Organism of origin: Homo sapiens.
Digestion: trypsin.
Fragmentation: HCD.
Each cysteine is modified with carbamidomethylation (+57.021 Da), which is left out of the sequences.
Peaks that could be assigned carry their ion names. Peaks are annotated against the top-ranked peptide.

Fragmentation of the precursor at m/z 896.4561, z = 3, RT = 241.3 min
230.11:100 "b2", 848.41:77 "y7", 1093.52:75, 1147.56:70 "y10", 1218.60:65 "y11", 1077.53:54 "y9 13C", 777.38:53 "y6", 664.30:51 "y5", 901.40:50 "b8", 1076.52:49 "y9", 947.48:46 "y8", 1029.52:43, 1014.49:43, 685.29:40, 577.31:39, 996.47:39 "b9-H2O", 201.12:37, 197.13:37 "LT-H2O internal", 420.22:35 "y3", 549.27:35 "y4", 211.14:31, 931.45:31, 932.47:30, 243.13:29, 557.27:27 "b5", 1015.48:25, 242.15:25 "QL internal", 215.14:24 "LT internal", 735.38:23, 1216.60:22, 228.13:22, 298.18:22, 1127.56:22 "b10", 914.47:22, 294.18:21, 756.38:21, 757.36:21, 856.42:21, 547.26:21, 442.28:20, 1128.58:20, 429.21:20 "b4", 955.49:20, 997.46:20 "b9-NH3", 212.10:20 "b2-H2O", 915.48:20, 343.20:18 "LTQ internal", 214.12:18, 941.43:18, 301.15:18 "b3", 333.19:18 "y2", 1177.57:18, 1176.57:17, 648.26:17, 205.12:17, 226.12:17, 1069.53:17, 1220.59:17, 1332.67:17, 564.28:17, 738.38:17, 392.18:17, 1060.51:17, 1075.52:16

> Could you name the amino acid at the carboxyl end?
The residue is lysine (K).

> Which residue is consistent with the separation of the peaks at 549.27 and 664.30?
The residue mass of aspartate (D) is 115.03, which matches the gap of 115.03.

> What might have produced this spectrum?
TQAQQTQDLLTQLAAEVAIDESWK
ID confidence: 99%

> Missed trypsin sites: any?
None present.

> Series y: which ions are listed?
y2, y3, y4, y5, y6, y7, y8, y9, y10 and y11.

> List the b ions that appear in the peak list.
b2, b3, b4, b5, b8 and b10.

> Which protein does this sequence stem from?
Abscission/NoCut checkpoint regulator (ZFYVE19, Q96K21), residues 248 to 271.